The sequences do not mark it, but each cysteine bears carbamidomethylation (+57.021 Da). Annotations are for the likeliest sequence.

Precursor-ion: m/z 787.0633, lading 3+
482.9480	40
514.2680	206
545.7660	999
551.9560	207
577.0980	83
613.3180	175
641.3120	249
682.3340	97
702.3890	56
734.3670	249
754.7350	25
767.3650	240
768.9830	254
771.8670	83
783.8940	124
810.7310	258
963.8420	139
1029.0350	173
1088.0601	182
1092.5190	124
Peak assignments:
- y9++, 545.7660
- y12++ +YTL, 734.3670
- y13++ +V, 783.8940
Proposed sequence: GQPREPQVYTLPPSREEM[Oxidation]TK [less likely] or GQPREPQVYTLP[Oxidation]PSREEMTK [less likely] or GQPREPQVYTLPP[Oxidation]SREEMTK [less likely]
The peaks do not settle the modification site.
Measured neutral mass: 2358.168 Da

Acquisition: The enzyme used for digestion was trypsin. The mass spectrometer used for acquisition was Q Exactive.